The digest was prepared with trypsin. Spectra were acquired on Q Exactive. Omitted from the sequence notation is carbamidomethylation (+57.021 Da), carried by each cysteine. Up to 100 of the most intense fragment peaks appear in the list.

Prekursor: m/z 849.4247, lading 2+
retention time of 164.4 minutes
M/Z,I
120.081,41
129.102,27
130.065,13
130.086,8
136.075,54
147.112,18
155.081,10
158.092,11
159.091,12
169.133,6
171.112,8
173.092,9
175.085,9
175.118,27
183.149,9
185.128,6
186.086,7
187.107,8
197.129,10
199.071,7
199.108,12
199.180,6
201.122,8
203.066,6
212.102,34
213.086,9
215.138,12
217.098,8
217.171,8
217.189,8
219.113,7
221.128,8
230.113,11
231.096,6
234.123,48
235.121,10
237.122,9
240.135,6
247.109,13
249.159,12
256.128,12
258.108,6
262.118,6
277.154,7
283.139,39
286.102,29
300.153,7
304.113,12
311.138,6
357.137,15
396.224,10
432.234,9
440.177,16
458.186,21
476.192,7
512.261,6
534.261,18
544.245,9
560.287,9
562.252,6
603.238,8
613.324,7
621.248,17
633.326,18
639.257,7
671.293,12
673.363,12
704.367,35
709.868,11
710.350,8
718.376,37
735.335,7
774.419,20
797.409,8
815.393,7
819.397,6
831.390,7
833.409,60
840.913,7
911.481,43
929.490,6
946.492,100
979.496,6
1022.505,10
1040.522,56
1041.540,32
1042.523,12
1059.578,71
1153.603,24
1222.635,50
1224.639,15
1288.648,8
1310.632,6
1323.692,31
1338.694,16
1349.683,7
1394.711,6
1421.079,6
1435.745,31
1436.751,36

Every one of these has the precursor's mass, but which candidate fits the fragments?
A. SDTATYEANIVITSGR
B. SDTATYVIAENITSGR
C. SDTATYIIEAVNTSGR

It's C: SDTATYIIEAVNTSGR.

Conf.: confident, 99%
Ions assigned:
y9 946.492
y10 1059.578
y8 833.409
immonium Y 136.075
y11 1222.635
y7 704.367
y12 1323.692
b3-H2O 286.102
y1 175.118
b5-H2O 458.186
y6 633.326
y5 534.261
b6-H2O 621.248
b4-H2O 357.137
b3 304.113
y1-NH3 158.092
b6 639.257
precursor-NH3 2+ 840.913
b5 476.192
int. EAV 300.153
y8-H2O 815.393
b2 203.066
y13 1394.711